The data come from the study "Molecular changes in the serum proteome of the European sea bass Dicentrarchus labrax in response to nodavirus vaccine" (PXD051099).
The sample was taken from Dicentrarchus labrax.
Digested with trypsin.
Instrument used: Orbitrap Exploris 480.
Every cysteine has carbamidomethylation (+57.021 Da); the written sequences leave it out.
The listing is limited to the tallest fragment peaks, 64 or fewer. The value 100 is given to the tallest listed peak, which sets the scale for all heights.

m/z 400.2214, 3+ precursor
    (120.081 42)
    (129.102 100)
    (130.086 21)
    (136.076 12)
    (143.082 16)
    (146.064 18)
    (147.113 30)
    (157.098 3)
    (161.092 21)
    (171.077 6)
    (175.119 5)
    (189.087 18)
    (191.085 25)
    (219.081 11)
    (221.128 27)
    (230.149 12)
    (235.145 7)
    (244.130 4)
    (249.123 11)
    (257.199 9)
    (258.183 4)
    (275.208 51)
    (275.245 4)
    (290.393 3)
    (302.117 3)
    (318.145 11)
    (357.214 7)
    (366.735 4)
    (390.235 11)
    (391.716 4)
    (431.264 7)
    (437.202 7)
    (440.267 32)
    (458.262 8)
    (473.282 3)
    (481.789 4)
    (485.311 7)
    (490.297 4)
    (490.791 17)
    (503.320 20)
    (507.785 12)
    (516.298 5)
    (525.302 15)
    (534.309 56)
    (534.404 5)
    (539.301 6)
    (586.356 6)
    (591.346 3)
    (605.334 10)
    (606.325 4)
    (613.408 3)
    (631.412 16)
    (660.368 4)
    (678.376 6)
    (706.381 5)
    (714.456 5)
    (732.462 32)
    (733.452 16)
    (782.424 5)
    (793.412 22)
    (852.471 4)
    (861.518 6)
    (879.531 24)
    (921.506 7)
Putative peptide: MSTFTKLDKK
Reliability: 99%
Competing matches: none close
Modified residues: none
Molecular formula: C53H91N13O16S
Mass error: -0.3 ppm
Backbone bonds with an ion: 9 of 9
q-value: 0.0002
Labelled peaks: 129.10 [y1-H2O], 534.31 [y9++], 275.21 [y2], 120.08 [F immonium], 732.46 [y6], 440.27 [y7++], 147.11 [y1], 221.13 [int TF-CO], 191.09 [a2], 879.53 [y7], 161.09 [int ST-CO], 130.09 [y1-NH3], 503.32 [y4], 189.09 [int ST], 490.79 [y8++], 631.41 [y5], 525.30 [y9-H2O++], 230.15 [int TK], 390.24 [y3], 219.08 [b2], 249.12 [int TF], 257.20 [y2-H2O], 458.26 [int TKLD], 357.21 [int KLD], 431.26 [y7-H2O++], 485.31 [y4-H2O], 437.20 [int STFT], 171.08 [int ST-H2O], 861.52 [y7-H2O], 714.46 [y6-H2O], 481.79 [y8-H2O++], 258.18 [y2-NH3], 366.74 [y6++], 244.13 [int DK], 302.12 [b3-H2O], 613.41 [y5-H2O]